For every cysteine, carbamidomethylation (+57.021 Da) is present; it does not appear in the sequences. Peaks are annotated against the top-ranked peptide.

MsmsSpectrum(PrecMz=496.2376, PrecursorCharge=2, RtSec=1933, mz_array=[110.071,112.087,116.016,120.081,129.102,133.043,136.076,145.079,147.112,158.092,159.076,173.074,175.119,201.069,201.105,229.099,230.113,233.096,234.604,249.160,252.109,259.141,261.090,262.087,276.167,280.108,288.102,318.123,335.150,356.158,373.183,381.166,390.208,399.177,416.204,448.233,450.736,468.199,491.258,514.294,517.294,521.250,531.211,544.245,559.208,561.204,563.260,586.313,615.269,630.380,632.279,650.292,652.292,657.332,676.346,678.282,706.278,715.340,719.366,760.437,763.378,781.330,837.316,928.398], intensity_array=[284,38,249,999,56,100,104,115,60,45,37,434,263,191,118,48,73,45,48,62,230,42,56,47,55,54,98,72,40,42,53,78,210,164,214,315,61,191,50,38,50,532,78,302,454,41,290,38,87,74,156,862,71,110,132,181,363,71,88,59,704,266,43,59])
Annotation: nothing assigned
Top candidate: unknown

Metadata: The sample originates from Homo sapiens. Sample details: material: cell lysate affinity pull-down. The protease used was trypsin. The fragmentation method was HCD, and the measurements were made on Q Exactive Plus.